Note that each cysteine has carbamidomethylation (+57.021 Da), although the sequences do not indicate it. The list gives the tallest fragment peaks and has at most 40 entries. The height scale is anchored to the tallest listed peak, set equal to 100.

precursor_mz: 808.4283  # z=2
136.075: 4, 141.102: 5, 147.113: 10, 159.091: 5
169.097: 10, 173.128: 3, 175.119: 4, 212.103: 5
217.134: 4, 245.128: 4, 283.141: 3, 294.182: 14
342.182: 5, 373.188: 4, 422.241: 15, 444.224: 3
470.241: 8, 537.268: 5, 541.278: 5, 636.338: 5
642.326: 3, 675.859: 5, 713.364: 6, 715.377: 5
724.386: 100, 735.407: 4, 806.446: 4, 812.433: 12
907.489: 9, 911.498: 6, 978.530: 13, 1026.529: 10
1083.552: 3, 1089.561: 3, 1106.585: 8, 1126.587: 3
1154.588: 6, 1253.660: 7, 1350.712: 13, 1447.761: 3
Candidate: PAPPFQATAVVDGAFK
Probability correct: 0.99
PTMs: none
Chemical formula: C76H114N18O21
Matched intensity: 80%
Backbone bonds with an ion: 13 of 15
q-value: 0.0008
From protein: Peroxiredoxin-2 (PRDX2, A0A6J2CGL1)
Precursor neutral mass: 1614.842 Da
Residues the ladder does not order: P1-A2, G13-A14
Labelled peaks: y1 147.113, y2 294.182, y4 422.241, y5 537.268, y6 636.338, y7 735.407, y8 806.446, y9 907.489, y10 978.530, y11 1106.585, y12 1253.660, y13 1350.712, y13++ 675.859, y14 1447.761, y14++ 724.386, b2 169.097, y11-NH3 1089.561, y14-H2O++ 715.377, a2 141.102, PF-CO internal 217.134, PF internal 245.128, PPF internal 342.182, PFQ internal 373.188, PFQA internal 444.224, PPFQ internal 470.241, PPFQA internal 541.278, PPFQAT internal 642.326

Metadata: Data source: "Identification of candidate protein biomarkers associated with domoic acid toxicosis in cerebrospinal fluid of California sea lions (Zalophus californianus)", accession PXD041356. Organism of origin: Zalophus californianus. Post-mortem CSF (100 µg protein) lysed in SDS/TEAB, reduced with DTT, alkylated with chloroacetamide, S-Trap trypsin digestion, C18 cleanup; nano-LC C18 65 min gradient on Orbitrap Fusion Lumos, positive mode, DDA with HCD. The sample: material: cerebrospinal fluid; setting: stranded animals in rehabilitation, collected post-mortem. The digesting enzyme was trypsin. Instrument of acquisition: Orbitrap Fusion Lumos.